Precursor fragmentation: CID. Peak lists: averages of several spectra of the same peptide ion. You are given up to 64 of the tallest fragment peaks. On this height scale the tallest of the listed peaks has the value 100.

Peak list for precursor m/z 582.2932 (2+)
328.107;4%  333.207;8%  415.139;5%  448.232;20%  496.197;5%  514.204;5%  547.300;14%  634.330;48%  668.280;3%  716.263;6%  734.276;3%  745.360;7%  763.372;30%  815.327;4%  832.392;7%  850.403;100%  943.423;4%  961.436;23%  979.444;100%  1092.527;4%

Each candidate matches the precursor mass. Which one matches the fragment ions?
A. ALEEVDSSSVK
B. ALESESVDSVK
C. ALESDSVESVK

ALESESVDSVK (B). Series b and y, matched ions: 4 for A, 8 for B and 5 for C.

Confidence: very high
Explained peaks: 333.21 y3, 448.23 y4, 547.30 y5, 634.33 y6, 745.36 y7-H2O, 763.37 y7, 832.39 y8-H2O, 850.40 y8, 961.44 y9-H2O, 979.44 y9, 1092.53 y10